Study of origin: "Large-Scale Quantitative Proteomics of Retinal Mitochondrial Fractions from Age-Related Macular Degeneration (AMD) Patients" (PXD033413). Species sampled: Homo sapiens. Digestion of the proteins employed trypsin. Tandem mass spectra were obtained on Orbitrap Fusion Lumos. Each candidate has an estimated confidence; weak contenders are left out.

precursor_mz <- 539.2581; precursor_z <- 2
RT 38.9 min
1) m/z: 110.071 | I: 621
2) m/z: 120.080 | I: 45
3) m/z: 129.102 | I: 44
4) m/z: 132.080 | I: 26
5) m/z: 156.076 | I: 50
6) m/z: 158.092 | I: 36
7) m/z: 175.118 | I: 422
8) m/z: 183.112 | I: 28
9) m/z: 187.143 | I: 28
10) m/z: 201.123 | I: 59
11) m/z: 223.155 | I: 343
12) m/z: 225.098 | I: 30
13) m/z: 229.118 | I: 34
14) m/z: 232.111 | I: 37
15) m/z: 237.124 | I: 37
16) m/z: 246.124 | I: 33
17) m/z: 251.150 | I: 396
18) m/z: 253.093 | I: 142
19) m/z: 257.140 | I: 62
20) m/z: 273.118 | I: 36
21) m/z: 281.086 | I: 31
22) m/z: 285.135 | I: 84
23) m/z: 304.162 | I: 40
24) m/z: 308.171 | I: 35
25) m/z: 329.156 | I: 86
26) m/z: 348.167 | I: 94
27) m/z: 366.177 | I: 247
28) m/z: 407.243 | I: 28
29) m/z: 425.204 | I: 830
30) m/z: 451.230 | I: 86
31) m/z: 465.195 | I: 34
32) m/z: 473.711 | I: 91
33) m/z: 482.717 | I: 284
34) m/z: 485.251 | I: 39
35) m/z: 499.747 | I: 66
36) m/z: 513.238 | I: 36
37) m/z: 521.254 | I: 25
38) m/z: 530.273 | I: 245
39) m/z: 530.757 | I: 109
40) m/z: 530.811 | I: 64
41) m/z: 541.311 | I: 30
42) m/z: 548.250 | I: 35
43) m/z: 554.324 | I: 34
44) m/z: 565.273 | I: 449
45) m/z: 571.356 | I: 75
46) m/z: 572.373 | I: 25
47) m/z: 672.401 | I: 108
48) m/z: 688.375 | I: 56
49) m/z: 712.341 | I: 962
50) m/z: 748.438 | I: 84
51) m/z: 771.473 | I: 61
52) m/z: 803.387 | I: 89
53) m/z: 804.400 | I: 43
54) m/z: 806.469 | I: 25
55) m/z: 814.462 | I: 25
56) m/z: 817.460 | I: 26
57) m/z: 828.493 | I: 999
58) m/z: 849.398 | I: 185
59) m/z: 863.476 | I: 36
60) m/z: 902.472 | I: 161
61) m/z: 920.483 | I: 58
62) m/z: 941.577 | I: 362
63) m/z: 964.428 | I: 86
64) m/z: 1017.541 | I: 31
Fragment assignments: 175.12 y1 | 304.16 y2 | 451.23 y3 | 565.27 y4 | 712.34 y5 | 849.40 y6 | 425.20 y6++ | 964.43 y7 | 482.72 y7++ | 229.12 b2 | 366.18 b3 | 158.09 y1-NH3 | 548.25 y4-NH3 | 473.71 y7-H2O++ | 348.17 b3-H2O | 201.12 a2 | 225.10 internal DH-CO | 253.09 internal DH | 257.14 internal HF-CO | 285.14 internal HF | 110.07 H immonium | 120.08 F immonium
Assignment: LDHFNFER (99%)
Molecular formula: C49H68N14O14
Theoretical neutral mass: 1076.5039 Da
Cleavages seen: 7 of 7
Taxon: Homo sapiens
Order not fixed by the main ion series: none